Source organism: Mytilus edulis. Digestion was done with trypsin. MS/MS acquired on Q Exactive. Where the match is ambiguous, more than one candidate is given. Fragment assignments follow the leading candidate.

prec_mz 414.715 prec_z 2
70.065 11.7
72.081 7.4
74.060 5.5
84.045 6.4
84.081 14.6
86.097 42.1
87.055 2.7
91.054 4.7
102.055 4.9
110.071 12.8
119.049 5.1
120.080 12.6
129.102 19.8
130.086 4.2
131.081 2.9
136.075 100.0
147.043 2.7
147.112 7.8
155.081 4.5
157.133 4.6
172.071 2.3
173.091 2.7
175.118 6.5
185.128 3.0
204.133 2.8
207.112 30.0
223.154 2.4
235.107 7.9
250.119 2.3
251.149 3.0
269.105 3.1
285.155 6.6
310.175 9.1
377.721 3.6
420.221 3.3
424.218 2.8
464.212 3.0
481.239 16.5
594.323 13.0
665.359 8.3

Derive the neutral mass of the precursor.
A neutral mass of 827.415 Da follows from (m/z − 1.00728) × 2.

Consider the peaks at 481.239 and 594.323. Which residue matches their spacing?
It works out to 113.084, which fits leucine or isoleucine (L/I) (residue mass 113.084).

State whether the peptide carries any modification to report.
No modification to report.

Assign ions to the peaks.
y1 +K 147.112, y2 +Y 310.175, y3 +N 424.218, y4 +G 481.239, y5 +I 594.323, y6 +A 665.359, b2 +YA 235.107, y1-H2O 129.102, y1-NH3 130.086, y4-NH3 464.212, a2 207.112, internal AI-CO 157.133, internal GN 172.071, internal AI 185.128, internal IGN 285.155, K-NH3 immonium 84.081, L/I immonium 86.097, N immonium 87.055, Y immonium 136.075

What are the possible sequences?
* YAIGNYK | 99%

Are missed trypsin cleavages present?
Count: 0.

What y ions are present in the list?
y1, y2, y3, y4, y5 and y6.

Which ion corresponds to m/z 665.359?
m/z 665.359 is labelled y6, which refers to the last 6 residues (AIGNYK), charge 1+.